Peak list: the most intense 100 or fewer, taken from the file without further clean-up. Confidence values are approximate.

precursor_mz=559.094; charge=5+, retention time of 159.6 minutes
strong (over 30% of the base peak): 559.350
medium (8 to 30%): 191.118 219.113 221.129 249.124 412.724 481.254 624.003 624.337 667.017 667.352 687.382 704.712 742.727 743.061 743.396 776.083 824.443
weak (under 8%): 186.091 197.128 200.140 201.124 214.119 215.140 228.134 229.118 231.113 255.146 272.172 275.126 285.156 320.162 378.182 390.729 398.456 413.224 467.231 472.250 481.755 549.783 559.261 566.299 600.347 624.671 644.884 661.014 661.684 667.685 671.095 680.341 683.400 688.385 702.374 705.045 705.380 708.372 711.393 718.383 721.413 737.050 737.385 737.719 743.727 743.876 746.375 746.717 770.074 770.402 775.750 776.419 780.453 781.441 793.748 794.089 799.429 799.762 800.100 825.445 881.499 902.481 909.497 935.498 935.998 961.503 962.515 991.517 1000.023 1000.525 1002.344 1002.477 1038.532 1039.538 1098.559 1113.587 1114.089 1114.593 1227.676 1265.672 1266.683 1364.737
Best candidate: FTFAVNLEYERPIIHHHSSQLPR - 0.99
Modifications: none; Cleavages seen: 14 of 22; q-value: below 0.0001; Species: Chlorobaculum tepidum; Stretches of unproven order: F1-T2, Y9-R11, P12-I14, S19-L21, P22-R23
Fragment assignments:
mz,ion
824.443,y7
221.129,a2
687.382,y6
743.061,y18+++ 13C
624.337,y15+++ 13C
481.254,y8++
412.724,y7++
624.003,y15+++
776.083,y19+++ 13C
667.352,y16+++ 13C
191.118,int(FA-CO)
219.113,int(FA)
742.727,y18+++
667.017,y16+++
743.396,y18+++ 13C2
249.124,b2
704.712,y17+++
705.045,y17+++ 13C
378.182,b3-H2O
825.445,y7 13C
705.380,y17+++ 13C2
775.750,y19+++
667.685,y16+++ 13C2
624.671,y15+++ 13C2
1000.525,y16++ 13C
688.385,y6 13C
961.503,y8
200.140,int(NL-CO)
799.429,y20+++
481.755,y8++ 13C
799.762,y20+++ 13C
275.126,int(HH)
413.224,y7++ 13C
1114.089,y18++ 13C
231.113,b2-H2O
800.100,y20+++ 13C2
255.146,y2-NH3
549.783,y9++
228.134,int(NL)
467.231,b4
600.347,y5
272.172,y2
743.727,y18+++ 13C3
935.998,y15++ 13C
1000.023,y16++
320.162,int(TFA)
935.498,y15++
472.250,y8-H2O++
776.419,y19+++ 13C2
711.393,y12++
1113.587,y18++
285.156,int(AVN)
1114.593,y18++ 13C2
566.299,b5
991.517,y16-NH3++
214.119,int(VN)
680.341,b6
1098.559,y9

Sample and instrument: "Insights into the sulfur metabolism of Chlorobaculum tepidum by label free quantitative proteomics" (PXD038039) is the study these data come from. The biological source of the sample is Chlorobaculum tepidum TLS. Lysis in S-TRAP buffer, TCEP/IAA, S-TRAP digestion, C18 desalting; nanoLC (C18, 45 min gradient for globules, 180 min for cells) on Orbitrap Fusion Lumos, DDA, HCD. Experimental condition: material: whole cell lysate; time: 20 hours post incubation. Protein digestion was performed with trypsin. Fragmentation mode: HCD.